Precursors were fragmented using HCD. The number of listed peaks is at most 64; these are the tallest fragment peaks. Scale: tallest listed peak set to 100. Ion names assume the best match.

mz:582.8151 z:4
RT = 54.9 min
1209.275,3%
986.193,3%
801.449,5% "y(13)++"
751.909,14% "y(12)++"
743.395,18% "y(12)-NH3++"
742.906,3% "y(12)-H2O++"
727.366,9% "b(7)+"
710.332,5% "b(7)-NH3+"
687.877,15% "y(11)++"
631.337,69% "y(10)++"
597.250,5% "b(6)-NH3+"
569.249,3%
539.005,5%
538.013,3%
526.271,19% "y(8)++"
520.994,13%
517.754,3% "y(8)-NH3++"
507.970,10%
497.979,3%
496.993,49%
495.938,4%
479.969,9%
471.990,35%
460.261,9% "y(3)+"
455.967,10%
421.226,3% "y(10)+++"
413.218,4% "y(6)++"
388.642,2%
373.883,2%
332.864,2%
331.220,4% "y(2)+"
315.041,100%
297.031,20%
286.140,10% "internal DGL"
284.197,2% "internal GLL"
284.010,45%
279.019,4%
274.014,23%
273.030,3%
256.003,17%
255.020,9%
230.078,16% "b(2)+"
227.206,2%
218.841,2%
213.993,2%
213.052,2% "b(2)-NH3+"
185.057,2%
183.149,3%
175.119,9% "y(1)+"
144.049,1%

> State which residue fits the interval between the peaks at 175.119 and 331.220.
Taking the difference yields 156.101, in agreement with arginine (R), residue mass 156.101.

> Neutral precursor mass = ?
The m/z less the proton mass (1.00728), all multiplied by 4, is 2327.231 Da.

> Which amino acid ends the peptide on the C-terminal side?
R = arginine.

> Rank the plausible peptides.
DNVDGLLVQLPLPEHIDERR, probability 99%

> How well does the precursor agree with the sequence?
Error in ppm: +3.4 (calculated m/z 582.8131).

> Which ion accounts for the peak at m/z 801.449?
The signal at m/z 801.449 corresponds to y(13)++, namely the last 13 residues (VQLPLPEHIDERR), charge 2+.